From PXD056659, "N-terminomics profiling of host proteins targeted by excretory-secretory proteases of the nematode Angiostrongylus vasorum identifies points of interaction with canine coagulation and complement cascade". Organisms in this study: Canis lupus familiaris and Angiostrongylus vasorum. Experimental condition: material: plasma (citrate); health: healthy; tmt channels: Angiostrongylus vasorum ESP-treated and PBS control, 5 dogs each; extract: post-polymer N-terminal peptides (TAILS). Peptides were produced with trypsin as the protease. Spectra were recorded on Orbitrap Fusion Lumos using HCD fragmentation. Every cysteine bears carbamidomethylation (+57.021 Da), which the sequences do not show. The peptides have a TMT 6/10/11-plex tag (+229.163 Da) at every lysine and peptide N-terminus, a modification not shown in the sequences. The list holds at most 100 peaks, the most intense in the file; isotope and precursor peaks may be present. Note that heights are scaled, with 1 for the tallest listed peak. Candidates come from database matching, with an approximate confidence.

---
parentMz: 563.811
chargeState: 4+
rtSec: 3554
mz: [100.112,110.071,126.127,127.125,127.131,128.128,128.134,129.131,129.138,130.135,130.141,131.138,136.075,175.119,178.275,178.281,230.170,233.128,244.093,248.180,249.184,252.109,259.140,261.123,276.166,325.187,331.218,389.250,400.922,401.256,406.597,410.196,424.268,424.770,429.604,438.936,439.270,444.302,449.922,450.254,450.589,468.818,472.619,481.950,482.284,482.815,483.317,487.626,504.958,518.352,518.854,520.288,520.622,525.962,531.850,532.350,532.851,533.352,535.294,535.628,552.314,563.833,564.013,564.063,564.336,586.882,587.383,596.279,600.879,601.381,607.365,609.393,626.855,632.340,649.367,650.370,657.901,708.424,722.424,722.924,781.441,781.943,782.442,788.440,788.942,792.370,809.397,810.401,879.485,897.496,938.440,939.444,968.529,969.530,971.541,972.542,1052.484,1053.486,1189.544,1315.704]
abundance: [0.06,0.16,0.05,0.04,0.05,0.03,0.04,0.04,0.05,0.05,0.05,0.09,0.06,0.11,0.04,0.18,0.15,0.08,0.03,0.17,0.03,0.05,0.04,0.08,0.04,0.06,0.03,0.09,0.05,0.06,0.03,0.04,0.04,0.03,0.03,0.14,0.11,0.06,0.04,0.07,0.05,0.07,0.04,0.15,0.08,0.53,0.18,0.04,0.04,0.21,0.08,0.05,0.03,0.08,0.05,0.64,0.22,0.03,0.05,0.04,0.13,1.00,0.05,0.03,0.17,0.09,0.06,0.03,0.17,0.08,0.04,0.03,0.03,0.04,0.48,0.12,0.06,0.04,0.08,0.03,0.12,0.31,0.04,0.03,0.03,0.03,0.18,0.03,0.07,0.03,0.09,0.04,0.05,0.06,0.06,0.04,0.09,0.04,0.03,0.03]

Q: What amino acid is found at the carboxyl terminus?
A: Arginine (R).

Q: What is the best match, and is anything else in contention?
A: TLYKVHNECPYITR (confident)

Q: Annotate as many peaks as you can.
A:
m/z 110.071: H immonium
m/z 126.127: reporter ion
m/z 127.125: reporter ion
m/z 127.131: reporter ion
m/z 128.128: reporter ion
m/z 128.134: reporter ion
m/z 129.131: reporter ion
m/z 129.138: reporter ion
m/z 130.135: reporter ion
m/z 130.141: reporter ion
m/z 131.138: reporter ion
m/z 136.075: Y immonium
m/z 175.119: y(1)
m/z 230.170: cleaved tag
m/z 233.128: internal PY-CO
m/z 244.093: internal NE
m/z 252.109: internal HN
m/z 259.140: y(2)-NH3
m/z 261.123: internal PY
m/z 276.166: y(2)
m/z 325.187: y(5) 2+
m/z 331.218: b(1)
m/z 389.250: y(3)
m/z 400.922: b(6) 3+
m/z 401.256: b(6) 3+ isotope
m/z 438.936: b(7) 3+
m/z 439.270: b(7) 3+ isotope
m/z 444.302: b(2)
m/z 481.950: b(8) 3+
m/z 482.284: b(8) 3+ isotope
m/z 482.815: b(4) 2+
m/z 483.317: b(4) 2+ isotope
m/z 532.350: b(5) 2+
m/z 532.851: b(5) 2+ isotope
m/z 533.352: b(5) 2+ 2nd isotope
m/z 535.294: b(9) 3+
m/z 535.628: b(9) 3+ isotope
m/z 552.314: y(4)
m/z 600.879: b(6) 2+
m/z 601.381: b(6) 2+ isotope
m/z 607.365: b(3)
m/z 632.340: y(5)-NH3
m/z 649.367: y(5)
m/z 650.370: y(5) isotope
m/z 657.901: b(7) 2+
m/z 722.424: b(8) 2+
m/z 722.924: b(8) 2+ isotope
m/z 792.370: y(6)-NH3
m/z 809.397: y(6)
m/z 810.401: y(6) isotope
m/z 938.440: y(7)
m/z 939.444: y(7) isotope
m/z 1052.484: y(8)
m/z 1053.486: y(8) isotope
m/z 1189.544: y(9)

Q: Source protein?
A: Carboxypeptidase N catalytic chain (A0A8C0T756, Canis lupus), residues 34 to 47 (shared; other genes: 1).

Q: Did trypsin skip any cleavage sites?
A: After K4; 1 in total.

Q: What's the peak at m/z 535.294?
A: The ion observed at m/z 535.294 is b(9) 3+. It represents the first 9 residues (TLYKVHNEC), charge 3+.